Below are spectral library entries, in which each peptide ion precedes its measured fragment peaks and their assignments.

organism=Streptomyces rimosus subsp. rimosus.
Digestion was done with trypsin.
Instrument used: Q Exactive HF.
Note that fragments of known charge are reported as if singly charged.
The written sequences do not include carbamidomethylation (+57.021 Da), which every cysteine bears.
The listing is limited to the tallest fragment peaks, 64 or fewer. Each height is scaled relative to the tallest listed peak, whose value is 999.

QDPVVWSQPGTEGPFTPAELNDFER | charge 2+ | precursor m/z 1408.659
197.125 50
244.093 30 b2
286.155 25 y2-18
296.197 78 PVV internal
312.155 29 DPV internal
324.119 33 b3-17
341.146 21 b3
395.193 54
407.203 16
411.221 50
422.204 30 b4-18
423.188 107 b4-17
440.215 60 b4
451.231 67 y3
482.278 29 PVVW internal
494.263 25
511.290 19 a5
521.272 26 b5-18
522.257 84 b5-17
539.284 112 b5
566.257 17 y4
569.310 22 PVVWS internal
601.341 16
618.362 99
679.357 16
680.299 33 y5
697.368 32 a6
708.336 50 b6-17
725.363 70 b6
736.360 14
769.348 21
787.360 25
793.385 71 y6
795.373 18 b7-17
812.396 37 b7
904.423 17 y7-18
922.435 66 y7
940.452 55 b8
1090.518 269 y9
1191.565 58 y10
1278.637 17
1426.656 14
1435.689 87 y12
1474.697 18 y13-18
1492.708 235 y13
1621.754 65 y14
1722.803 41 y15
1779.823 58 y16
1832.848 25
1858.858 97 y17-18
1876.874 999 y17
1879.840 14
1985.921 25
1987.922 40 y18-17
2004.948 19 y18
2005.928 19 b19-18
2074.951 17 y19-17
2091.969 212 y19
2093.946 39
2199.037 59
2260.025 28 y20-18
2278.048 238 y20
2377.115 54 y21
2798.322 66
Chance of being right: 0.99

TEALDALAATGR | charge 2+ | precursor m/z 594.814
84.045 60 immonium E-18
86.097 550 immonium L/I
101.072 90
102.056 49 immonium E
110.072 233
115.087 31
120.081 46
129.103 71
136.077 99
140.071 98
143.118 121
147.113 68
157.134 106 AL-28 internal
158.093 49 y1-17
159.077 36 TG internal
168.066 109
169.134 45
171.113 61
173.092 31 AT internal
175.120 173 y1
185.093 95
185.129 77 AL internal
187.072 45 DA internal
187.145 61
191.088 51
197.129 64
199.181 34
201.088 47 EA internal
201.124 46 LD-28 internal
203.103 701 a2
213.087 46 b2-18
215.139 48
229.120 37 LD internal
231.098 999 b2
232.140 45 y2
235.119 31
248.161 31
260.198 37
284.125 89 b3-18
300.157 145 ALD internal
302.136 531 b3
316.162 37 y3-17
333.188 71 y3
371.195 62 ALDA internal
389.237 31
404.227 176 y4
454.232 37
467.244 57
474.243 33
475.264 409 y5
480.261 77
588.350 300 y6
601.285 33 b6
659.386 470 y7
691.362 79
726.851 41
727.370 41
731.429 58
774.414 766 y8
860.468 52
887.499 360 y9
958.536 700 y10
1008.455 59
1121.528 32
Chance of being right: 0.99

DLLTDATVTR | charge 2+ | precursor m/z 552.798
84.045 71
84.082 66
86.097 999 immonium L/I
87.056 35
88.040 32 a1
101.072 51
102.056 82
110.072 265
112.088 35 immonium R-17
120.081 200
129.103 117
136.076 292
143.118 39
147.113 53
155.082 139
159.092 31
169.134 42
171.113 30
173.129 370
175.119 237 y1
185.129 30
185.165 86
187.144 45
197.129 52
199.181 30
201.124 461 a2
213.160 62
215.140 66
223.157 39
229.119 211 b2
234.146 44
249.160 104
251.151 37
254.150 54
299.136 53
300.156 38
309.120 116
324.166 46
327.131 332
330.169 39 LTD internal
373.191 31
394.211 103
412.220 102
418.266 41
422.203 57
440.214 46
454.241 78
525.316 68
533.292 42
534.285 66
547.322 97 y5
662.350 115 y6
703.403 63
712.340 78
745.379 95 y7-18
763.397 240 y7
774.441 91
827.373 134
850.398 88
876.478 95 y8
903.488 45
908.451 52
940.452 34
1006.489 70
Chance of being right: 0.98